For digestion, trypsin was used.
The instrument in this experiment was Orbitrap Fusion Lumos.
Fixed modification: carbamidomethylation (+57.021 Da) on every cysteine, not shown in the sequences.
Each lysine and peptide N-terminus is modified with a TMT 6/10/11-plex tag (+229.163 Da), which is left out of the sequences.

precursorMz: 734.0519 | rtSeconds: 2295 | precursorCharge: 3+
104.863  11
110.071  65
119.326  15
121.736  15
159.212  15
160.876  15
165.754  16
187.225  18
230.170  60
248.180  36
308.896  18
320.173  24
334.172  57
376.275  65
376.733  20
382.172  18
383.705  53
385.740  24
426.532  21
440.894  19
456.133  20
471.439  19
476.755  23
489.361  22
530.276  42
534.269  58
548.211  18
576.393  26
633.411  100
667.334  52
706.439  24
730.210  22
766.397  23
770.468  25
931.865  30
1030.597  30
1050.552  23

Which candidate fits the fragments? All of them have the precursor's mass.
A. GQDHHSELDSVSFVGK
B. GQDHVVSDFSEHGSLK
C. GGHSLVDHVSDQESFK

B (GQDHVVSDFSEHGSLK). The b and y ion matches total 4 for A, 13 for B and 2 for C.

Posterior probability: 99%
Annotation: 110.071 (immonium H), 230.170 (intact tag), 334.172 (b4++), 376.275 (y1), 376.733 (y5-H2O++), 383.705 (b5++), 385.740 (y5++), 476.755 (b7++), 489.361 (y2), 530.276 (b3), 534.269 (b8++), 576.393 (y3), 633.411 (y4), 667.334 (b4), 766.397 (b5), 770.468 (y5)